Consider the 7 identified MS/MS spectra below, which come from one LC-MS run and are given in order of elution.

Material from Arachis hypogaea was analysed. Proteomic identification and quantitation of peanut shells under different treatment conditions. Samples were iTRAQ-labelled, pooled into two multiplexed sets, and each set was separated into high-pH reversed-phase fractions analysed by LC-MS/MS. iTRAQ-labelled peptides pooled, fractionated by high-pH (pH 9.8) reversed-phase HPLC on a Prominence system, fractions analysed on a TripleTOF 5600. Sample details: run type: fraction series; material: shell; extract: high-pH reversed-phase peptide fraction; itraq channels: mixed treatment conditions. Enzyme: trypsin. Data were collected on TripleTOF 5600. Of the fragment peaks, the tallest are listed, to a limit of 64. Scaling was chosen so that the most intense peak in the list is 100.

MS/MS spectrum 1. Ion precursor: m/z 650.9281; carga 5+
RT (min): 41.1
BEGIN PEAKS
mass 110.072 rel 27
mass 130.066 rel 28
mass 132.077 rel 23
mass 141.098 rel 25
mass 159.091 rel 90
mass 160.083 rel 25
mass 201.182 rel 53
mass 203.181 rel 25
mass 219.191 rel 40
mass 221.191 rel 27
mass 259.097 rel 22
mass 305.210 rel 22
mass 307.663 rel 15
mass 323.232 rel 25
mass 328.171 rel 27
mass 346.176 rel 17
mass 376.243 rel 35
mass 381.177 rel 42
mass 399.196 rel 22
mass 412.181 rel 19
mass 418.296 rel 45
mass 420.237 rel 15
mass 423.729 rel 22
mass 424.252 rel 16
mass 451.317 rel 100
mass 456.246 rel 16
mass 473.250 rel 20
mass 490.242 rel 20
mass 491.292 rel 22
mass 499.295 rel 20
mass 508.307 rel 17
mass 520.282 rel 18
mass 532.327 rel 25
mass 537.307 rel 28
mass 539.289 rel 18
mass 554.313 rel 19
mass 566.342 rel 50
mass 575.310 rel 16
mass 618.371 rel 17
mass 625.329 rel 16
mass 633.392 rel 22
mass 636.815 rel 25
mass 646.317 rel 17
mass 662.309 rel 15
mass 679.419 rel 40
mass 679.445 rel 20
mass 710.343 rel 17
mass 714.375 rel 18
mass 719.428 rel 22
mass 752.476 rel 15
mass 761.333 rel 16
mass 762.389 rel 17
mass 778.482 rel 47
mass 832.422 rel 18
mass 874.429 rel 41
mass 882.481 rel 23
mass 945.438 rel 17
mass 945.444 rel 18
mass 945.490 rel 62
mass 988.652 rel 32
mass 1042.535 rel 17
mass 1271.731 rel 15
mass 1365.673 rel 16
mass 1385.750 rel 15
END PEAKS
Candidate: (itraq8)-GHDM(ox)LAPFTAGWQTTDVNPLVIDK(itraq8)
Estimated confidence: 90%
Precursor mass error: -28.0 ppm
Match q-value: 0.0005
Fragment ions:
| m/z | ion |
|---|---|
| 451.317 | y1 |
| 566.342 | y2 |
| 679.419 | y3 |
| 988.652 | y6 |
| 499.295 | b2 |
| 307.663 | b3^2 |
| 381.177 | b4^2 |
| 874.429 | b5 |
| 945.490 | b6 |
| 473.250 | b6^2 |
| 1042.535 | b7 |
| 636.815 | b9-H2O^2 |
| 346.176 | PFT internal |
| 424.252 | VNPL internal |
| 110.072 | immonium H |
| 159.091 | immonium W |
| 305.210 | cleaved tag |

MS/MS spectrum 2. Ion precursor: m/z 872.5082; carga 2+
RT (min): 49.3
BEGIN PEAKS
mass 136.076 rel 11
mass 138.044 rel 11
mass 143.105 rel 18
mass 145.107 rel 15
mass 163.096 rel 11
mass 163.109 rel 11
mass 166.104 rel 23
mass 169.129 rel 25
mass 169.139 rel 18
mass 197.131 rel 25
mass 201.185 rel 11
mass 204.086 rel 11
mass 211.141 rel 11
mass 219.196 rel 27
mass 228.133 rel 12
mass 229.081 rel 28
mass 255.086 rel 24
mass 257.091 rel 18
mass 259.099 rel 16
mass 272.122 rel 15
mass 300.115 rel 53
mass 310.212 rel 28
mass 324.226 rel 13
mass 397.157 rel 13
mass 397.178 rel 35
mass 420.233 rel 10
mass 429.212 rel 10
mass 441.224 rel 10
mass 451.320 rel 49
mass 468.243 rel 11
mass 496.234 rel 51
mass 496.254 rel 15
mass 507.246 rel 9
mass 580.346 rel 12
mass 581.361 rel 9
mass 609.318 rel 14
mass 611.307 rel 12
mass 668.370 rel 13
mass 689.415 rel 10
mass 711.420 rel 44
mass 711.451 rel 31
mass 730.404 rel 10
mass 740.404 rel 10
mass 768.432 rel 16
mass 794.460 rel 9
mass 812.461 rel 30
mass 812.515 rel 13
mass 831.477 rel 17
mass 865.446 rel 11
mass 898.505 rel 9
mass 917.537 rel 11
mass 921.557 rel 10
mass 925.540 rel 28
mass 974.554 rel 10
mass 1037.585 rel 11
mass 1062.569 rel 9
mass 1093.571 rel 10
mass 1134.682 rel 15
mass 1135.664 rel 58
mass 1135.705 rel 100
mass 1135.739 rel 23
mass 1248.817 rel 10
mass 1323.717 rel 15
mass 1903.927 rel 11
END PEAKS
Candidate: (ac)-GEAPVIPLLTPYK(itraq8)
Estimated confidence: 99%
Precursor mass error: -6.1 ppm
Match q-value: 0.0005
Fragment ions:
| m/z | ion |
|---|---|
| 451.320 | y1 |
| 1135.705 | y7 |
| 229.081 | b2 |
| 300.115 | b3 |
| 397.178 | b4 |
| 496.234 | b5 |
| 609.318 | b6 |
| 794.460 | y4-H2O |
| 272.122 | a3 |
| 468.243 | a5 |
| 310.212 | PVI internal |
| 324.226 | IPL internal |
| 136.076 | immonium Y |

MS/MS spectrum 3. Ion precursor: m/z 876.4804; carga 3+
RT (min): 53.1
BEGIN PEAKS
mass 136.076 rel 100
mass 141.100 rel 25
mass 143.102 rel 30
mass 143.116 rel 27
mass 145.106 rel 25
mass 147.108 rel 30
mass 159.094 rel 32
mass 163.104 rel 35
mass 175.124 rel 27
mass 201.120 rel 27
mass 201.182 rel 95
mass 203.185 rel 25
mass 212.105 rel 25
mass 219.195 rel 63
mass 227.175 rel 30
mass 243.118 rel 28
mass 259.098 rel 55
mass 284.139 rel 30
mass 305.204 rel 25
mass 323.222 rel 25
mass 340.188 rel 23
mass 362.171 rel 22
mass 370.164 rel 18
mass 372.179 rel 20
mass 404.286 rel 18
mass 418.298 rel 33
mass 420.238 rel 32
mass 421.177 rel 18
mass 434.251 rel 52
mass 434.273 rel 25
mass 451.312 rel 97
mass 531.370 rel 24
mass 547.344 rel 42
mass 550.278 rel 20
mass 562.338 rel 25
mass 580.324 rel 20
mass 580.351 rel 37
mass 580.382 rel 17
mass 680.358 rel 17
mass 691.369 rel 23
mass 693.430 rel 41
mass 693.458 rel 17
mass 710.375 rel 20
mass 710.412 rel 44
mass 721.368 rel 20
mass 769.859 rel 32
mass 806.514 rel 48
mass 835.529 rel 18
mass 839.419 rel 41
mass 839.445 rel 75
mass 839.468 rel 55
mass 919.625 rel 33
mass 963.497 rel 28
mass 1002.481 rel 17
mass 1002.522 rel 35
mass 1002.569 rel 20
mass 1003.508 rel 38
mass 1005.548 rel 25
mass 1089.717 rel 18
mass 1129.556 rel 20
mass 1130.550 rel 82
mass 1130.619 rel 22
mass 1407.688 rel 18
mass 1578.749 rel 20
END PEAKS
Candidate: (itraq8)-ELYEYQYNMGLLLIEK(itraq8)
Estimated confidence: 99%
Precursor mass error: +0.6 ppm
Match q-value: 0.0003
Fragment ions:
| m/z | ion |
|---|---|
| 451.312 | y1 |
| 580.351 | y2 |
| 693.458 | y3 |
| 806.514 | y4 |
| 919.625 | y5 |
| 1089.717 | y7 |
| 434.251 | b1 |
| 547.344 | b2 |
| 710.412 | b3 |
| 839.445 | b4 |
| 1002.522 | b5 |
| 1130.550 | b6 |
| 1407.688 | b8 |
| 136.076 | immonium Y |

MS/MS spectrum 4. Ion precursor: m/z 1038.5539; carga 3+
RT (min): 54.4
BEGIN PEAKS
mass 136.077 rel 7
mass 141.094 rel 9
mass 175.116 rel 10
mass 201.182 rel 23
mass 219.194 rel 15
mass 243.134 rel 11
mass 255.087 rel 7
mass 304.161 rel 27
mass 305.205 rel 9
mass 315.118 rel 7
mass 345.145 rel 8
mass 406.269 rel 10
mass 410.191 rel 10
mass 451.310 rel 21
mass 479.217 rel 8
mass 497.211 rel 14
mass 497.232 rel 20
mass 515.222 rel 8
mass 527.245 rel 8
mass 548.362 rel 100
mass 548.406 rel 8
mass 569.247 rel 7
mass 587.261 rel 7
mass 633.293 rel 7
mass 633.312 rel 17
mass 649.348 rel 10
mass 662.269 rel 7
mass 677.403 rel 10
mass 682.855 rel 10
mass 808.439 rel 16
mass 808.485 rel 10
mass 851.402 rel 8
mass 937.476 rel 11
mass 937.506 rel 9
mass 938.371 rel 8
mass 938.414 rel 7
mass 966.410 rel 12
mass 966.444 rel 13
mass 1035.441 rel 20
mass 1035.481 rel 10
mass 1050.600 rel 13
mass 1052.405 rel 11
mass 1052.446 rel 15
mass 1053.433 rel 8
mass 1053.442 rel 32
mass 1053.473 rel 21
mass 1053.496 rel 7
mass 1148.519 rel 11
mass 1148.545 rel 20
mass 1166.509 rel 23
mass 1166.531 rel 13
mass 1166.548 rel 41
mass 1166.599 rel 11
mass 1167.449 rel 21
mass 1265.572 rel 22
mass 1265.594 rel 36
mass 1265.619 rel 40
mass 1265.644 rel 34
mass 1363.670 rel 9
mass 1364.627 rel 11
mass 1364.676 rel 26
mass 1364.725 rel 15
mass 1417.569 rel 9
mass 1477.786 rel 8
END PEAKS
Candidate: (itraq8)-TQDSDDSLVVLESGEALLEMEPK(itraq8)
Estimated confidence: 99%
Precursor mass error: +14.5 ppm
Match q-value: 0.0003
Protein match: Isomerase (Ahy_A02g005207, A0A445E614)
Fragment ions:
| m/z | ion |
|---|---|
| 451.310 | y1 |
| 548.362 | y2 |
| 677.403 | y3 |
| 808.439 | y4 |
| 937.506 | y5 |
| 1050.600 | y6 |
| 649.348 | b3 |
| 851.402 | b5 |
| 966.444 | b6 |
| 1053.473 | b7 |
| 1166.548 | b8 |
| 1265.619 | b9 |
| 1364.676 | b10 |
| 1477.786 | b11 |
| 1035.441 | b7-H2O |
| 1148.545 | b8-H2O |

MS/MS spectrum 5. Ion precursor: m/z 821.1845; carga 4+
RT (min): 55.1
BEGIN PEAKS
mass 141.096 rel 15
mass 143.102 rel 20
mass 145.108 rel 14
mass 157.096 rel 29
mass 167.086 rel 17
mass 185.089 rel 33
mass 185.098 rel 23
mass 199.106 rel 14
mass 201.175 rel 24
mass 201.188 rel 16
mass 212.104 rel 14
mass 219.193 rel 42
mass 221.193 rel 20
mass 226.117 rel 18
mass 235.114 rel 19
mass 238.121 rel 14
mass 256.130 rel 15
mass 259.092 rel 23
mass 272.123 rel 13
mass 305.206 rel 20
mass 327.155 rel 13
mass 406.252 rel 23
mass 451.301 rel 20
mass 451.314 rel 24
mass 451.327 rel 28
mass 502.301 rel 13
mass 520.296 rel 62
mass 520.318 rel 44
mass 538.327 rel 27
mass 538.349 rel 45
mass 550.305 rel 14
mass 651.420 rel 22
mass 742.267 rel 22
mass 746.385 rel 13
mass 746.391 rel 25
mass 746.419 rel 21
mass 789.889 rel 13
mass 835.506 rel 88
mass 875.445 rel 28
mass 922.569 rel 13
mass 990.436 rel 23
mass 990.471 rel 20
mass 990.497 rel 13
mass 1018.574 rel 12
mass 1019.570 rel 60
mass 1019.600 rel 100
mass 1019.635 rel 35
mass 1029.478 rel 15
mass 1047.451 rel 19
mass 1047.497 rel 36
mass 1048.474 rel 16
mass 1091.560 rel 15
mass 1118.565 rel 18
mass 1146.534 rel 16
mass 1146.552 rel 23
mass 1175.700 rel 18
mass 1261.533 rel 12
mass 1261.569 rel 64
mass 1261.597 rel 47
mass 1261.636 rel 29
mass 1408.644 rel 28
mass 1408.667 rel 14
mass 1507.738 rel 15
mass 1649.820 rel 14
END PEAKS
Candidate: (itraq8)-TNPEEDGVDFVAATTAALGVPSPSLSK(itraq8)
Estimated confidence: 99%
Precursor mass error: -6.1 ppm
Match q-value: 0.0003
Protein match: MINDY deubiquitinase domain-containing protein (Ahy_B05g079158, A0A444Z918)
Fragment ions:
| m/z | ion |
|---|---|
| 451.314 | y1 |
| 538.349 | y2 |
| 835.506 | y5 |
| 922.569 | y6 |
| 1019.600 | y7 |
| 1175.700 | y9 |
| 406.252 | b1 |
| 520.296 | b2 |
| 746.391 | b4 |
| 875.445 | b5 |
| 990.471 | b6 |
| 1047.497 | b7 |
| 1146.552 | b8 |
| 1261.597 | b9 |
| 1408.644 | b10 |
| 1507.738 | b11 |
| 1649.820 | b13 |
| 502.301 | b2-H2O |
| 1029.478 | b7-H2O |
| 1118.565 | a8 |
| 272.123 | DGV internal |

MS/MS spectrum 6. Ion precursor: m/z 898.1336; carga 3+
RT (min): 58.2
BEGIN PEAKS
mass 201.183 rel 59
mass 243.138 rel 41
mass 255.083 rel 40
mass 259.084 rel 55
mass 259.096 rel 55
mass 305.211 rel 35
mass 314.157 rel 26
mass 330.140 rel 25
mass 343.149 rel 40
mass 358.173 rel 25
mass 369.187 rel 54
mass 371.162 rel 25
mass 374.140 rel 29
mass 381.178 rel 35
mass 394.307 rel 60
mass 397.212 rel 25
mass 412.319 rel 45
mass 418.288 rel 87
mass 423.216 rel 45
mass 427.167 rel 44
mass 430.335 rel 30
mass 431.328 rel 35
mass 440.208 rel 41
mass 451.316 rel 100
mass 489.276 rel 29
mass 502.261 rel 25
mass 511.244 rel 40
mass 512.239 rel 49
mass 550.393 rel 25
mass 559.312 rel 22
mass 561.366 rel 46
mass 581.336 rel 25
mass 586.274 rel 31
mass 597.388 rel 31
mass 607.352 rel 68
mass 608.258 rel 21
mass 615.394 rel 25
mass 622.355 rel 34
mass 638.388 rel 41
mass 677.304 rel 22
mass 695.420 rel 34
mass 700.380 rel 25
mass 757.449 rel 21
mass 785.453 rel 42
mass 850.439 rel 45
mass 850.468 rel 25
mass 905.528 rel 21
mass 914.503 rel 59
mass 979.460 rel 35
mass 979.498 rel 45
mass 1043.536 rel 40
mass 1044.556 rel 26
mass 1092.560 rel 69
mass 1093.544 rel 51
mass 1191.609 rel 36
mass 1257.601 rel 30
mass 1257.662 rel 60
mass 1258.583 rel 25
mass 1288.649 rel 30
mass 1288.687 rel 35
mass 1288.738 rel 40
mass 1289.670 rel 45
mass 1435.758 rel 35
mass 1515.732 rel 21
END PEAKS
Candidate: (itraq8)-LYGFEEVDFPVLENEALFTR
Estimated confidence: 99%
Precursor mass error: +1.9 ppm
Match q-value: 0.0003
Fragment ions:
| m/z | ion |
|---|---|
| 607.352 | y5 |
| 850.439 | y7 |
| 979.498 | y8 |
| 1092.560 | y9 |
| 1288.687 | y11 |
| 1435.758 | y12 |
| 638.388 | b3 |
| 785.453 | b4 |
| 914.503 | b5 |
| 1043.536 | b6 |
| 305.211 | cleaved tag |

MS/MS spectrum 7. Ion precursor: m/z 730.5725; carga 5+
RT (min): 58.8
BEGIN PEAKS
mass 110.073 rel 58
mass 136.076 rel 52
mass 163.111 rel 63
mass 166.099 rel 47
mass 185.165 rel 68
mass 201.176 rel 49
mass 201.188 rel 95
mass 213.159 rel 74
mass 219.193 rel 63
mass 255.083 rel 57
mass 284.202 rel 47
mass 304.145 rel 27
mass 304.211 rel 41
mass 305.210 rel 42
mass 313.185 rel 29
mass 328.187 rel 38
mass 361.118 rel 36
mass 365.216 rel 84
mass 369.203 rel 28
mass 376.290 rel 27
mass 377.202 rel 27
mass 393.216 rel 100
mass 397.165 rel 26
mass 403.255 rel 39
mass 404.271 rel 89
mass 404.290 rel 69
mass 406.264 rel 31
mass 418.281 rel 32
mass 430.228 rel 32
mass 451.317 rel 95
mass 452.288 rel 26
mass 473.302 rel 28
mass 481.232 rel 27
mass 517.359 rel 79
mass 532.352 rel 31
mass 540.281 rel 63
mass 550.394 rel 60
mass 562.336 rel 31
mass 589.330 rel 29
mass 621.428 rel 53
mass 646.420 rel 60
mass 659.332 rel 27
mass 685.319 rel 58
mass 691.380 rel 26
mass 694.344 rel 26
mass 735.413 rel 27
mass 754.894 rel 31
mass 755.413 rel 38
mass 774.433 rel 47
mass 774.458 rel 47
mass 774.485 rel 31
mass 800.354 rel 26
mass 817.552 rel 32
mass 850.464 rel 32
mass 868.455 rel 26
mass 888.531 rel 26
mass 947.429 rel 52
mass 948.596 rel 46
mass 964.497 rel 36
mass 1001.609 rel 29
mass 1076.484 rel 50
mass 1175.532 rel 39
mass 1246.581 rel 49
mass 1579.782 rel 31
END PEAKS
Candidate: (itraq8)-VLEQLNVFAHEDIDAAAEAMNDMPIRK(itraq8)
Estimated confidence: 90%
Precursor mass error: -17.5 ppm
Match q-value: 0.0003
Fragment ions:
| m/z | ion |
|---|---|
| 451.317 | y1 |
| 304.211 | y2^2 |
| 817.552 | y4 |
| 948.596 | y5 |
| 589.330 | y7^2 |
| 754.894 | y10^2 |
| 517.359 | b2 |
| 646.420 | b3 |
| 774.458 | b4 |
| 1001.609 | b6 |
| 850.464 | b12^2 |
| 964.497 | b14^2 |
| 376.290 | a1 |
| 361.118 | MND internal |
| 110.073 | immonium H |
| 305.210 | cleaved tag |